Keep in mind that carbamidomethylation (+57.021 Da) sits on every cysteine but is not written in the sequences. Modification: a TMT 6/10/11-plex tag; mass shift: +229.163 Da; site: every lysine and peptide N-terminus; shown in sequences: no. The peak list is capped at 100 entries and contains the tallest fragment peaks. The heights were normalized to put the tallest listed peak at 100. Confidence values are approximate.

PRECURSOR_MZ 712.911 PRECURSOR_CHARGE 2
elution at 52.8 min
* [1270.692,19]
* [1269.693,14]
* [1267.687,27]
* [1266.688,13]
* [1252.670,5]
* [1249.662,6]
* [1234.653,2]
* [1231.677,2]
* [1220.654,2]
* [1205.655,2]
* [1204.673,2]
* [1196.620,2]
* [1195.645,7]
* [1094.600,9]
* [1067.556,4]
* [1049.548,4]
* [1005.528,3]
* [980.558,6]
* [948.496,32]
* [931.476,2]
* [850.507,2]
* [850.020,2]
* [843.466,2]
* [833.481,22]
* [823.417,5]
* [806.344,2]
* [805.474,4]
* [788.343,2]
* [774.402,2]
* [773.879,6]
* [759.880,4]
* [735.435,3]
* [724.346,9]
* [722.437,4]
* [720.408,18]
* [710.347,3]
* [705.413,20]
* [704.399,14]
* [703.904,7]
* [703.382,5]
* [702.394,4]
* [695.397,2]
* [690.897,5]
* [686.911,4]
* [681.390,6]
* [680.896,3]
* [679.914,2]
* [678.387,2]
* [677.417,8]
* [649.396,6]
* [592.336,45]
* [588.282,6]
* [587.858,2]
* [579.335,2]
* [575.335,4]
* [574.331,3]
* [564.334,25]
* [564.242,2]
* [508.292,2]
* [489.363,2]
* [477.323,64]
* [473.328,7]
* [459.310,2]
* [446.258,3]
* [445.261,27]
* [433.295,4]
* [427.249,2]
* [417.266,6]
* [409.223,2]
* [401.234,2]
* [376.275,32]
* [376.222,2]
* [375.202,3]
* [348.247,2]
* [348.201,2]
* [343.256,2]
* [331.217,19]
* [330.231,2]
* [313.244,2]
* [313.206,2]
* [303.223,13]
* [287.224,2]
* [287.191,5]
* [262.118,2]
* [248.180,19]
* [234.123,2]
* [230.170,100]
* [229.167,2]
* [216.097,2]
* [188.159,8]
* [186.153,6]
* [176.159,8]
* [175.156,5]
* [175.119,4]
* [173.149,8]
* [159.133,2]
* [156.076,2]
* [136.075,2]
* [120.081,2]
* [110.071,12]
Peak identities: {"y1": 376.275, "y2": 477.323, "y4": 720.408, "y6": 980.558, "y7": 1094.600, "b1": 331.217, "b2": 445.261, "b4": 705.413, "b6": 948.496, "b7": 1049.548, "y2-H2O": 459.310, "y4-H2O": 702.394, "y4-NH3": 703.382, "b2-H2O": 427.249, "b6-NH3": 931.476, "a1": 303.223, "a2": 417.266, "a3": 564.334, "a4": 677.417, "prec-H2O^2": 703.904, "prec-NH3^2": 704.399, "internal NF-CO": 234.123, "internal NF": 262.118, "internal NFL": 375.202, "imm. F": 120.081, "intact tag": 230.170}
Ranked matches:
  TNFLQDTK - 0.99
Mods: only the fixed ones; Elemental formula: C58[13C]8H107N13[15N]2O19; Calculated monoisotopic mass: 1423.8077 Da; Cleavages seen: 5 of 7; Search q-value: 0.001; Protein match: Lamina-associated polypeptide 2, isoforms beta/delta/epsilon/gamma (Tmpo, Q61029); Residues: 442-449; Specificity: one end was not made by the enzyme; Order taken from the database: F3-L4, Q5-D6

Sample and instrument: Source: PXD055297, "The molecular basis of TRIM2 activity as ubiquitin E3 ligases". The study covers Homo sapiens and Mus musculus. Sample conditions: method: TMT isobaric labelling, high pH reversed-phase fractionation, nanoLC-MS/MS DDA; fraction: fraction 3. Protease for the digest: trypsin. Peptide fragmentation: HCD.